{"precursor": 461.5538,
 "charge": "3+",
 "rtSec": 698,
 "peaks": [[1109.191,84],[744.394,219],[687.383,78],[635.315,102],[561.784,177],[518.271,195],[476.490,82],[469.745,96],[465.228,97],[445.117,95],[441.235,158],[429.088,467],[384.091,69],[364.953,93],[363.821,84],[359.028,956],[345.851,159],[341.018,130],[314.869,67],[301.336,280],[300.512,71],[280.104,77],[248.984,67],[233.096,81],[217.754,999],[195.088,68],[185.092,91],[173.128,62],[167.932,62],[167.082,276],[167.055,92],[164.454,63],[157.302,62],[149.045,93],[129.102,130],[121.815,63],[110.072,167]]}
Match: EMSPGHGPGETRK - confident
Theoretical neutral mass: 1381.6408 Da; Matched intensity: 24%; Backbone bonds with an ion: 6 of 12; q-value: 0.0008; From protein: Band 4.1-like protein 2 (Epb41l2, O70318); Species: Mus musculus; Neutral mass: 1381.640 Da; Order not fixed by the main ion series: E1-M2, P8-K13
Peak assignments: y7 at 744.394; y10(2+) at 518.271; y11(2+) at 561.784; imm(H) at 110.072; y10(3+) at 345.851; y8(2+) at 441.235; y1-18 at 129.102; y9(2+) at 469.745; a2 at 233.096; y6 at 687.383

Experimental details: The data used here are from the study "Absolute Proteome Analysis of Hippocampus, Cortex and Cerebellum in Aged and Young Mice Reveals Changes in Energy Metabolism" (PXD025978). The sample analysed here came from Mus musculus. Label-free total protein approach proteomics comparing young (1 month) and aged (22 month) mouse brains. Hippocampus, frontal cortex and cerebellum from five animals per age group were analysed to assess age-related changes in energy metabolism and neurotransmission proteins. The sample: strain: C57BL/10J; extract: SDS lysate, MED FASP LysC and trypsin digest. The enzyme used for digestion was trypsin. Peptides were fragmented with HCD and the spectra were recorded on Q Exactive HF.